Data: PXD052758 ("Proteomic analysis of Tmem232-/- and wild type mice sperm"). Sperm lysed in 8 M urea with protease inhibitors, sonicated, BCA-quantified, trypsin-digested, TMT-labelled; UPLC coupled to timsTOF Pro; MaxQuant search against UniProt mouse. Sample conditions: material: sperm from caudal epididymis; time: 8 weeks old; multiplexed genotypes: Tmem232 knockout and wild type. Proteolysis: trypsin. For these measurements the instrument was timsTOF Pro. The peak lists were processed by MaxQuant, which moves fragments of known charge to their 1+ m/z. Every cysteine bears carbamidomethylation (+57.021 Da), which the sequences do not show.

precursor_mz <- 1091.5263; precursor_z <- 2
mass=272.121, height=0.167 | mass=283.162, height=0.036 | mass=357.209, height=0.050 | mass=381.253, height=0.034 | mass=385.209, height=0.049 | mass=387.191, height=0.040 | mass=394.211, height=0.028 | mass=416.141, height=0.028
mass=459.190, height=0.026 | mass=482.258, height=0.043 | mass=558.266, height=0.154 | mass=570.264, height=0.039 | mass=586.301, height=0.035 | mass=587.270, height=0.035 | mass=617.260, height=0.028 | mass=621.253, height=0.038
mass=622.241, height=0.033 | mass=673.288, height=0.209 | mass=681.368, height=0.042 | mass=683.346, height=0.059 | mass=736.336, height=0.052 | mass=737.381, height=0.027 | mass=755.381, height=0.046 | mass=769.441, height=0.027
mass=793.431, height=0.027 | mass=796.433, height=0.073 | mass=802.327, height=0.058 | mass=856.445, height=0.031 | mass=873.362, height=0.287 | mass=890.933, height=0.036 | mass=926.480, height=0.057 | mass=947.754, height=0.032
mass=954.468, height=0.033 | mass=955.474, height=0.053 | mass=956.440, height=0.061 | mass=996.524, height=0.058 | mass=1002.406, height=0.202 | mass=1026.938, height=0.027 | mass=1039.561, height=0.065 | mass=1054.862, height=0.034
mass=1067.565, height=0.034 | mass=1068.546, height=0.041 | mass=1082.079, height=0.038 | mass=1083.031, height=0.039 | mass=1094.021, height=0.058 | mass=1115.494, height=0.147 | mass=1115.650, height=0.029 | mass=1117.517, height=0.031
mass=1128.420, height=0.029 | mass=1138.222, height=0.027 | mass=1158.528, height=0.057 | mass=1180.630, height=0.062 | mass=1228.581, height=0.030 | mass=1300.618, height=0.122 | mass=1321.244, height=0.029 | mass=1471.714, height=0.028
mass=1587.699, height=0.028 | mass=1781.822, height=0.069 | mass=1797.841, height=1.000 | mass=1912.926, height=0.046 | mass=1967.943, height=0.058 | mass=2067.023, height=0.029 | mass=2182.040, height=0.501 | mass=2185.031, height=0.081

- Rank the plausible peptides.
  DVGLPLCQALLEAEN[Deamidated]GNPDR, probability 0.99

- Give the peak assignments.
  272.121 [b3], 385.209 [b4], 416.141 [internal EN[Deamidated]GN], 482.258 [b5], 558.266 [y5], 570.264 [internal PLCQA], 673.288 [y6], 755.381 [b7], 802.327 [y7], 873.362 [y8], 954.468 [b9], 1002.406 [y9], 1039.561 [a10], 1067.565 [b10], 1083.031 [precursor-17^2], 1115.494 [y10], 1180.630 [b11], 1228.581 [y11], 1587.699 [y14], 1797.841 [y16], 1967.943 [y18], 2067.023 [y19], 2182.040 [precursor]

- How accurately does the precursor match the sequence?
  The error is +0.4 ppm, given a calculated m/z of 1091.5259.

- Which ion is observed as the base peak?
  At m/z 1797.841: y16, corresponding to the last 16 residues (PLCQALLEAENGNPDR), charge 1+.